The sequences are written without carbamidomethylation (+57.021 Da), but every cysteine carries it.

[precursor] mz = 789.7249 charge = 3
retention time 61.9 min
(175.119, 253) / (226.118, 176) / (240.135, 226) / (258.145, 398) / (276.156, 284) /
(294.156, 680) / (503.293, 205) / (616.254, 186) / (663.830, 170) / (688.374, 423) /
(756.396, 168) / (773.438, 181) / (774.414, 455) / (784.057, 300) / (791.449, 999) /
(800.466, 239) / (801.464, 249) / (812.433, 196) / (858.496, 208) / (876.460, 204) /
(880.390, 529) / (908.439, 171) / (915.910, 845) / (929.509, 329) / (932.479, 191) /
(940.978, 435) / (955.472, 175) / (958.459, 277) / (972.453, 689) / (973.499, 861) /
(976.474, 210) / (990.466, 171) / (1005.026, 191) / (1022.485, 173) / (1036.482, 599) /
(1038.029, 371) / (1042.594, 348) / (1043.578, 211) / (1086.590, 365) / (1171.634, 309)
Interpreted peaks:
ion	m/z
y2	276.156
y14^2	812.433
y15^2	876.460
y16^2	940.978
y17^2	1005.026
b5	616.254
b16^2	908.439
y2-H2O	258.145
y16-NH3^2	932.479
parent-NH3^3	784.057
Top candidate: [Formyl]-SNEKEQLQGLNDRFAGYIEK [30%]; else S[Formyl]NEKEQLQGLNDRFAGYIEK [10%]
These differ only in where the modification sits.
Neutral mass: 2366.153 Da

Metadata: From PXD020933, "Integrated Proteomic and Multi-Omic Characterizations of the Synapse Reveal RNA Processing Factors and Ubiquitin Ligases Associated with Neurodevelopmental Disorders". Species listed for the study: Homo sapiens and Mus musculus. Sample conditions: strain: hiPSC-derived induced neurons; material: induced neurons; time: 3 weeks; extract: postsynaptic density fraction. The sample was digested using trypsin. Spectra were acquired by HCD fragmentation; the instrument was Q Exactive.